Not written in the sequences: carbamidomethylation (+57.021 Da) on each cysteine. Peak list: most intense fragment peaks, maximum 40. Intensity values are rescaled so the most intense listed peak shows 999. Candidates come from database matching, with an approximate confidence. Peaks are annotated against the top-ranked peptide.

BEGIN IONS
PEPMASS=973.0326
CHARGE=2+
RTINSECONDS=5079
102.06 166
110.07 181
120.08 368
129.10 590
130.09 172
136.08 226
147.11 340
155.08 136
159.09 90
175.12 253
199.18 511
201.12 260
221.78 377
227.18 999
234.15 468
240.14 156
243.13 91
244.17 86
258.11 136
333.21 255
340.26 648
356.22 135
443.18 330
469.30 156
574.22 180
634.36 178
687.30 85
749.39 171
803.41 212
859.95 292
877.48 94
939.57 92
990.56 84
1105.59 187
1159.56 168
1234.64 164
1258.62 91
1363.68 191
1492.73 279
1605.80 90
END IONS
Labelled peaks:
147.11	y1
234.15	y2
333.21	y3
634.36	y6
749.39	y7
877.48	y8
990.56	y9
1105.59	y10
1234.64	y11
1363.68	y12
1492.73	y13
1605.80	y14
803.41	y14 2+
859.95	y15 2+
227.18	b2
340.26	b3
129.10	y1-H2O
130.09	y1-NH3
199.18	a2
243.13	int. LE
356.22	int. LLE
469.30	int. LLLE
102.06	Imm-E
Candidate: LLLLEEEDLKDMGIVSK [confident, 99%]
PTMs: none
Molecular formula: C86H149N19O29S
Error: +0.9 ppm
Cleavages seen: 13 of 16
Protein: Mitogen-activated protein kinase kinase kinase 20 (MAP3K20, Q9NYL2)
Protein's organism: Homo sapiens
Order taken from the database: M12-I14

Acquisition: The sample is from Homo sapiens. Proteolysis: trypsin. The method of fragmentation was HCD.